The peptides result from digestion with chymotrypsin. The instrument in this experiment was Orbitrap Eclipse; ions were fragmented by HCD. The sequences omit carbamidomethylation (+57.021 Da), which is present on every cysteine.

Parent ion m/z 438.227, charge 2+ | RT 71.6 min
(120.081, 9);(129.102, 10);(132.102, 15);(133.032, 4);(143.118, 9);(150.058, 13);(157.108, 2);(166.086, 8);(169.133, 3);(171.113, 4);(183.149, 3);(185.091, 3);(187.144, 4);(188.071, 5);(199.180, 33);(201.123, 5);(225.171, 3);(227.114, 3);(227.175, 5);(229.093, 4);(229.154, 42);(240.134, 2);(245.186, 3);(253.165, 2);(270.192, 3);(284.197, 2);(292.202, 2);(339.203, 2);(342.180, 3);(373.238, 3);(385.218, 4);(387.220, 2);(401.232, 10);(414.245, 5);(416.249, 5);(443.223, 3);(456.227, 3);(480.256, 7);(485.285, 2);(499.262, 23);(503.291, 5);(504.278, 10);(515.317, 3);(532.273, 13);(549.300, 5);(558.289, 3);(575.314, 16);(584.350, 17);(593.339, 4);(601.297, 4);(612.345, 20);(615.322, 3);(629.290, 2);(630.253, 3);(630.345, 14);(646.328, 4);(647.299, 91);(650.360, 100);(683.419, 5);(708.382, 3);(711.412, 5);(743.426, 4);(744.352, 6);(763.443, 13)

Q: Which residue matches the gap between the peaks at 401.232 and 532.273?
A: The distance between the peaks is 131.041, which fits the residue mass of methionine (M), 131.040.

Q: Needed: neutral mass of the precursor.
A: 874.439 Da, i.e. (m/z − 1.00728) × 2.

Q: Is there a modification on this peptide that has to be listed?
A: None.

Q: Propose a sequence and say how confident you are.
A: RLMMDPL 0.98

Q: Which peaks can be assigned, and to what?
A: [(132.102, "y1"), (229.154, "y2"), (270.192, "b2"), (401.232, "b3"), (532.273, "b4"), (647.299, "b5"), (744.352, "b6"), (253.165, "b2-NH3"), (629.290, "b5-H2O"), (373.238, "a3"), (504.278, "a4")]

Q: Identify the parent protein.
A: Heterogeneous nuclear ribonucleoprotein Q (SYNCRIP, O60506), residues 192 to 198; it is shared, with other genes numbering 1.

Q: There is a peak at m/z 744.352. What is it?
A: What appears at m/z 744.352 is b6, namely the first 6 residues (RLMMDP), charge 1+.

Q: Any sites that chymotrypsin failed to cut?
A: The enzyme failed to cut after L2, giving a count of 1.

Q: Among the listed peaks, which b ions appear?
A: b2, b3, b4, b5 and b6.